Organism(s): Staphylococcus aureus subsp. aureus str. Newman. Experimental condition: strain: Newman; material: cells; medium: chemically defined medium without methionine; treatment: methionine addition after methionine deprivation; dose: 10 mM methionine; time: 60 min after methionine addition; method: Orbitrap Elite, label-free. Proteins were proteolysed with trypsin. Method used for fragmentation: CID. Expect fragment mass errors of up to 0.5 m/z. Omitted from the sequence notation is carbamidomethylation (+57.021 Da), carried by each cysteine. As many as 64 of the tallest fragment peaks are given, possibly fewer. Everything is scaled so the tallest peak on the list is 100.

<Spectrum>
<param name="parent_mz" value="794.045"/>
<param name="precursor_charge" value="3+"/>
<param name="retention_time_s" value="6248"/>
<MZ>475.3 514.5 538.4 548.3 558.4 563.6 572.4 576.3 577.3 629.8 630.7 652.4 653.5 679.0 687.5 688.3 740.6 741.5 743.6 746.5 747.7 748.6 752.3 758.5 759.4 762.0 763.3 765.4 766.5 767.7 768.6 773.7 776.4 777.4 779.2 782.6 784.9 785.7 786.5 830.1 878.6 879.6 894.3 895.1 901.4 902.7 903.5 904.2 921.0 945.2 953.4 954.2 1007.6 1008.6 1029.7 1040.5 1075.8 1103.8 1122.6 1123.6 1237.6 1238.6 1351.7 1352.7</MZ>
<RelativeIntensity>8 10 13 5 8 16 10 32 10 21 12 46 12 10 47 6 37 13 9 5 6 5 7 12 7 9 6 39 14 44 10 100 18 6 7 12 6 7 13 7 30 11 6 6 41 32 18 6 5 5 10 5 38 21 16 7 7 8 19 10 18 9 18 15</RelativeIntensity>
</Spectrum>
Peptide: M[+15.9949]T[-18.0106]MITPIDKNDDELLNSFER - likely; or MT[-18.0106]M[+15.9949]ITPIDKNDDELLNSFER - long shot
The doubt is over which residue is modified.
Precursor neutral mass: 2379.113 Da
Marked peaks (best match):
b12^2+: 687.5
y5: 652.4
b8: 901.4
y6: 765.4
y8: 1007.6
y12^2+: 740.6
b5: 576.3
y15^2+: 902.7
y7: 878.6
b11^2+: 629.8
y8 iso1: 1008.6
y9: 1122.6
y11: 1351.7
y10: 1237.6
b9: 1029.7
y11 iso1: 1352.7
y6 iso1: 766.5
y4: 538.4
b7: 786.5
y5 iso1: 653.5
a7: 758.5
y7 iso1: 879.6
y9 iso1: 1123.6
b10^2+: 572.4
y16^2+: 953.4
b5 iso1: 577.3
y10 iso1: 1238.6
b5-H2O: 558.4
b19^2+: 1103.8
b4: 475.3
y18^2+: 1075.8
a5: 548.3